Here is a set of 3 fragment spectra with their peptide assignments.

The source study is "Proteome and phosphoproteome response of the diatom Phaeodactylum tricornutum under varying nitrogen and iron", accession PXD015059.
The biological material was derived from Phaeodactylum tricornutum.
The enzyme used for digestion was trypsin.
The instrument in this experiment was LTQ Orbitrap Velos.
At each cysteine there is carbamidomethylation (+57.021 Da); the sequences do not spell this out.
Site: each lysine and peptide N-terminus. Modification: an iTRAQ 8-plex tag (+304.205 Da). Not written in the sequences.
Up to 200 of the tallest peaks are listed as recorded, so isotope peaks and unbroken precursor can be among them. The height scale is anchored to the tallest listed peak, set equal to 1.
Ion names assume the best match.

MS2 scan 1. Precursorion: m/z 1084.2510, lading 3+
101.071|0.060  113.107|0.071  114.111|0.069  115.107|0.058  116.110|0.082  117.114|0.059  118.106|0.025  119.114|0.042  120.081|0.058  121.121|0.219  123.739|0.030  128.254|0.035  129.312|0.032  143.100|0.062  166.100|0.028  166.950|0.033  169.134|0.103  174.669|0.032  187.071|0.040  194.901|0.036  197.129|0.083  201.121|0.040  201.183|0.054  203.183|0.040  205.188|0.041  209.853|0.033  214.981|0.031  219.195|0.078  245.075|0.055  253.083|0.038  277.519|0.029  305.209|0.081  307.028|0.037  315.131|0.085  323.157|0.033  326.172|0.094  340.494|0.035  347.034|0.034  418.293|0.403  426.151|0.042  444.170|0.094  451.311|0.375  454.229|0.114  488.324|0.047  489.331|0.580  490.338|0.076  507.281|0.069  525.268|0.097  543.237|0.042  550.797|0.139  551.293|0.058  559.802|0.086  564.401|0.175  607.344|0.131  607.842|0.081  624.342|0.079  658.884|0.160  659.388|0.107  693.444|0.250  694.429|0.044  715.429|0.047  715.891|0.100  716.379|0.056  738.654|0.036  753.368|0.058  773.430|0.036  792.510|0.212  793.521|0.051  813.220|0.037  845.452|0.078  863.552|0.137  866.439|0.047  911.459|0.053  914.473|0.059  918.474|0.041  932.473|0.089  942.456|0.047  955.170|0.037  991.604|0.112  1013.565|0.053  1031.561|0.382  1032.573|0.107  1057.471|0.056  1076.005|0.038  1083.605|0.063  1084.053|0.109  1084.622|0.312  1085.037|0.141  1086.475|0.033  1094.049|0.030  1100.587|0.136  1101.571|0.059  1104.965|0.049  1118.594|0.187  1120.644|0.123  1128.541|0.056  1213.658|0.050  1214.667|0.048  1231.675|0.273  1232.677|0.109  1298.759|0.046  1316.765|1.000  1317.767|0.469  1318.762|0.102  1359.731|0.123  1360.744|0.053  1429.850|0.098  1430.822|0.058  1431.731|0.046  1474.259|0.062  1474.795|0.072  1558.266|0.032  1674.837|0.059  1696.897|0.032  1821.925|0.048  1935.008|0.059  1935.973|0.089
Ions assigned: 451.311 = y1, 564.401 = y2, 693.444 = y3, 792.510 = y4, 863.552 = y5, 991.604 = y6, 1120.644 = y7, 1316.765 = y9, 658.884 = y9²⁺, 1429.850 = y10, 715.429 = y10²⁺, 418.293 = b1, 489.331 = b2, 1031.561 = b8, 1118.594 = b9, 1231.675 = b10, 1359.731 = b11, 1674.837 = b14, 1821.925 = b15, 1935.008 = b16, 1298.759 = y9-H2O, 914.473 = b7-H2O, 1100.587 = b9-H2O, 1213.658 = b10-H2O, 169.134 = PV-CO internal, 187.071 = AD internal, 197.129 = PV internal, 201.121 = SL internal, 245.075 = DE internal, 326.172 = PVE internal, 444.170 = QADE internal, 454.229 = PVEQ internal, 543.237 = PGSDSV internal, 101.071 = Q immonium, 305.209 = cleaved tag, 113.107 = tag reporter, 114.111 = tag reporter, 115.107 = tag reporter, 116.110 = tag reporter, 117.114 = tag reporter, 118.106 = tag reporter, 119.114 = tag reporter, 121.121 = tag reporter, 490.338 = b2 isotope, 659.388 = y9²⁺ isotope, 1032.573 = b8 isotope, 1214.667 = b10-H2O isotope, 1232.677 = b10 isotope, 1317.767 = y9 isotope, 1318.762 = y9 2nd isotope, 1360.744 = b11 isotope
Proposed peptide: LAPGSDSVSLQADEFLPVEQAVELK
Probability: 0.99
Modified residues: only the fixed ones
Formula: C131[13C]14H236N34[15N]2O47
Observed mass: 3249.731 Da

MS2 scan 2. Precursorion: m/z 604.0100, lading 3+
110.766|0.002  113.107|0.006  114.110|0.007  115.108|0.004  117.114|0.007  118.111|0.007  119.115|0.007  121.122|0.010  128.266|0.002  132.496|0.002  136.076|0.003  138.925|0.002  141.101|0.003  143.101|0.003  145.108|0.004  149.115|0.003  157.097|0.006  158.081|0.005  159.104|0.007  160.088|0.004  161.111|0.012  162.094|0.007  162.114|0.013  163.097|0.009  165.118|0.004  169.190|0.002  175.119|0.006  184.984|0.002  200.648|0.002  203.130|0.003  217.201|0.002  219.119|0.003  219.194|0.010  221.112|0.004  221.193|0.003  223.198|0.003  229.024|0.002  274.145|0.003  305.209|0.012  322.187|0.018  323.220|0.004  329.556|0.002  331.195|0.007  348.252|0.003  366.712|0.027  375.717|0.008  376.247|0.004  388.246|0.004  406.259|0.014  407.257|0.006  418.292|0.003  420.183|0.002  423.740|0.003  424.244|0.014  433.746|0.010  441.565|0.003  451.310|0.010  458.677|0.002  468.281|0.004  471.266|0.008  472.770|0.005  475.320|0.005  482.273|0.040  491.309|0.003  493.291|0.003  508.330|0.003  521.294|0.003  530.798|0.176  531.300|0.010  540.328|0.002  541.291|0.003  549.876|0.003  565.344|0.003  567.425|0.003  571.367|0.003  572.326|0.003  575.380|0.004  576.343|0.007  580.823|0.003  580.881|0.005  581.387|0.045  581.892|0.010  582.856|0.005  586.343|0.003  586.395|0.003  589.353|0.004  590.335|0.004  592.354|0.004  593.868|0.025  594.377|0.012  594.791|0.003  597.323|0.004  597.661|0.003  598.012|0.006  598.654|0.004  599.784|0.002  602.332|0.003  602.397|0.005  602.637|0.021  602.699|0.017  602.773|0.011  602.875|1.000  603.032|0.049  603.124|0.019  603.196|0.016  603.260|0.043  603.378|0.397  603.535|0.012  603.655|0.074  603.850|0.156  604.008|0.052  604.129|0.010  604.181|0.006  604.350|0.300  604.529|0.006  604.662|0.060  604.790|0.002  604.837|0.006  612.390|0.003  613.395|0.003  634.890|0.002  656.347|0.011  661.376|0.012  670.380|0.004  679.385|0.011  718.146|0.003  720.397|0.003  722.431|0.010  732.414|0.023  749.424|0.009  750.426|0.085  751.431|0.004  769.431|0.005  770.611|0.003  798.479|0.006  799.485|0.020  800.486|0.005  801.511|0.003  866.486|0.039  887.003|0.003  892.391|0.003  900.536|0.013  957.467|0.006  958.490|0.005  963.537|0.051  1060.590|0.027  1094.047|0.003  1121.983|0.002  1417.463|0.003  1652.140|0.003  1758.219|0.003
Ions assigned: 175.119 = y1, 471.266 = y4, 656.347 = y6, 769.431 = y7, 866.486 = y8, 433.746 = y8²⁺, 963.537 = y9, 482.273 = y9²⁺, 1060.590 = y10, 530.798 = y10²⁺, 491.309 = b2, 592.354 = b3, 679.385 = b4, 750.426 = b5, 661.376 = b4-H2O, 732.414 = b5-H2O, 722.431 = a5, 598.012 = precursor-H2O³⁺, 604.008 = precursor³⁺, 113.107 = tag reporter, 114.110 = tag reporter, 115.108 = tag reporter, 117.114 = tag reporter, 118.111 = tag reporter, 119.115 = tag reporter, 121.122 = tag reporter, 531.300 = y10²⁺ isotope, 751.431 = b5 isotope
Proposed peptide: SVTSAPPPINAPQAR
Probability: 0.99
Modified residues: only the fixed ones
Formula: C72[13C]7H132N23[15N]O24
Observed mass: 1809.008 Da

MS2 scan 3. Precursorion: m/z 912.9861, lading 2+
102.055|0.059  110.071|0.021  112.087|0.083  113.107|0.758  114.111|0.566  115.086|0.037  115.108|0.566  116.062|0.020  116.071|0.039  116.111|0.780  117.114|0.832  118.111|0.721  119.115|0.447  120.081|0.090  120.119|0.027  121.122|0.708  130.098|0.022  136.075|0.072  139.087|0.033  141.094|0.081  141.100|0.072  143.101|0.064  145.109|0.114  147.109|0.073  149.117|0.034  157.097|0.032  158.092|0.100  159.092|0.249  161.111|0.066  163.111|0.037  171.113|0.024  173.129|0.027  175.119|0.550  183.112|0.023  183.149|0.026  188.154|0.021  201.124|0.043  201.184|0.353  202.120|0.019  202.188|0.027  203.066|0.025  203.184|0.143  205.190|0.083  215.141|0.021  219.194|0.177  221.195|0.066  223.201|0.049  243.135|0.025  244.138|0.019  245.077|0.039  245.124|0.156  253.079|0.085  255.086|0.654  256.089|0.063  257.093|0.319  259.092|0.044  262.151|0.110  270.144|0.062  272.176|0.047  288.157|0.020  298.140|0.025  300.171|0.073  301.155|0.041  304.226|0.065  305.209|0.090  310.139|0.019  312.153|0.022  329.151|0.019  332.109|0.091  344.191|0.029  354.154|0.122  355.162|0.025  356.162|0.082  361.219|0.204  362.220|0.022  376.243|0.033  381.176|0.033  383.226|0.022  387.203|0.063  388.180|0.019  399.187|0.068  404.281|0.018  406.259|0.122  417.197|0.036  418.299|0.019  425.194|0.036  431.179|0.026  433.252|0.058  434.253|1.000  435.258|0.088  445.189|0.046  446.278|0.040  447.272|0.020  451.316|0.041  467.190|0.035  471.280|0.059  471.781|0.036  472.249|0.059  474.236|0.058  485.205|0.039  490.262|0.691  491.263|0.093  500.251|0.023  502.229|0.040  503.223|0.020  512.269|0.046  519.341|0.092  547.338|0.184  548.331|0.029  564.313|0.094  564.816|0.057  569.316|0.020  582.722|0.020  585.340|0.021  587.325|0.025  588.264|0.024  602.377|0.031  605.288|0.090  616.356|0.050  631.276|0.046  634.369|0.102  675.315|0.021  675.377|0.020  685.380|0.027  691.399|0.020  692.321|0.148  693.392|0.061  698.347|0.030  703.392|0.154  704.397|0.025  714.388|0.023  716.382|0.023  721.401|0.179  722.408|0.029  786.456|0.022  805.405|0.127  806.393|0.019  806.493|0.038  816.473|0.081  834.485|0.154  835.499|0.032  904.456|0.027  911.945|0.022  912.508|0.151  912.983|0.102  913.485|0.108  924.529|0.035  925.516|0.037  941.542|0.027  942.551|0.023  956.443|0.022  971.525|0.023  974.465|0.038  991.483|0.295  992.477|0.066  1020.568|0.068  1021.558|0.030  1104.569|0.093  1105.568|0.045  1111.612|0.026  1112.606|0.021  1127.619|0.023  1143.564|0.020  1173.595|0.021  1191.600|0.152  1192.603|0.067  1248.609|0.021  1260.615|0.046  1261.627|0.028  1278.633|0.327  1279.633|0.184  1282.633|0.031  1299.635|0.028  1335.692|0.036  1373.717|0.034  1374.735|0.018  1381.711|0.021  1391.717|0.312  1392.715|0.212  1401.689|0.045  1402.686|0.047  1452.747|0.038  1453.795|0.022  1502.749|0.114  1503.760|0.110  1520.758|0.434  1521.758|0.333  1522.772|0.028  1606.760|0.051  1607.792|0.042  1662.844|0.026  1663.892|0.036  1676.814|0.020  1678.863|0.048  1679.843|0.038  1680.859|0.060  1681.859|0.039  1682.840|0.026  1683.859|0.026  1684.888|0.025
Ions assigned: 175.119 = y1, 262.151 = y2, 361.219 = y3, 490.262 = y4, 605.288 = y5, 692.321 = y6, 805.405 = y7, 991.483 = y8, 1104.569 = y9, 1191.600 = y10, 1278.633 = y11, 1391.717 = y12, 434.253 = b1, 547.338 = b2, 634.369 = b3, 721.401 = b4, 834.485 = b5, 1020.568 = b6, 158.092 = y1-NH3, 244.138 = y2-H2O, 245.124 = y2-NH3, 344.191 = y3-NH3, 472.249 = y4-H2O, 588.264 = y5-NH3, 974.465 = y8-NH3, 1173.595 = y10-H2O, 1260.615 = y11-H2O, 1373.717 = y12-H2O, 616.356 = b3-H2O, 703.392 = b4-H2O, 816.473 = b5-H2O, 406.259 = a1, 519.341 = a2, 806.493 = a5, 912.983 = precursor²⁺, 173.129 = IS-CO internal, 183.112 = IS-H2O internal, 201.124 = IS internal, 203.066 = SD internal, 245.077 = DE internal, 270.144 = ISS-H2O internal, 272.176 = IW-CO internal, 288.157 = ISS internal, 300.171 = IW internal, 332.109 = SDE internal, 387.203 = SIW internal, 431.179 = SDEV internal, 474.236 = SSIW internal, 502.229 = WLSD internal, 102.055 = E immonium, 112.087 = R-NH3 immonium, 159.092 = W immonium, 113.107 = tag reporter, 114.111 = tag reporter, 115.108 = tag reporter, 116.111 = tag reporter, 117.114 = tag reporter, 118.111 = tag reporter, 119.115 = tag reporter, 120.119 = tag reporter, 121.122 = tag reporter, 362.220 = y3 isotope, 435.258 = b1 isotope, 491.263 = y4 isotope, 704.397 = b4-H2O isotope, 722.408 = b4 isotope, 913.485 = precursor²⁺ isotope, 1105.568 = y9 isotope, 1192.603 = y10 isotope, 1261.627 = y11-H2O isotope, 1279.633 = y11 isotope, 1392.715 = y12 isotope
Proposed peptide: EISSIWLSDEVSR
Probability: 0.99
Modified residues: only the fixed ones
Formula: C73[13C]7H129N20[15N]O27
Observed mass: 1823.958 Da